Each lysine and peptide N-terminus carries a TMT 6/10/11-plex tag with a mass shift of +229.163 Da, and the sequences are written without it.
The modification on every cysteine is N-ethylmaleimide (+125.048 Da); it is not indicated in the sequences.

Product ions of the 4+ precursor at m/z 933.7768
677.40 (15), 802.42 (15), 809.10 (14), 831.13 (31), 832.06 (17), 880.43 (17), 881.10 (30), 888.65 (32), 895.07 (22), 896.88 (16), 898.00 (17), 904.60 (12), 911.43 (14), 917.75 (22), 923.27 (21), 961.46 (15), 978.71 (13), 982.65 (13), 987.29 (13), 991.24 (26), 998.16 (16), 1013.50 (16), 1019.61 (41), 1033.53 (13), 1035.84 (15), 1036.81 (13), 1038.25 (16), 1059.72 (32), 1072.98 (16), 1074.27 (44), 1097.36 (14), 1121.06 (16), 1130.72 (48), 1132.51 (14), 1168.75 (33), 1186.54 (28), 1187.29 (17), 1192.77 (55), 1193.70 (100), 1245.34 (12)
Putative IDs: {"NGFEPASLKEEVGEEAIVELVENGKK": 0.90}
Mods: only the fixed ones | Formula: C155[13C]16H279N35[15N]4O52 | Calculated mass: 3731.0804 Da | Intensity explained: 18%
Fragment ions:
904.60,y4
1033.53,y5
1132.51,y6
1019.61,y22^3
677.40,b4
831.13,b11^2
880.43,b12^2
1038.25,b15^2
987.29,y14^2 or y21^3

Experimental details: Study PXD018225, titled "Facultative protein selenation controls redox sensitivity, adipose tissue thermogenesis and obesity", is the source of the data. Biological source: Mus musculus. The protease here was trypsin. The fragmentation method was CID, and the measurements were made on LTQ Orbitrap Velos. Fragment masses are of low resolution, good to about 0.5 m/z.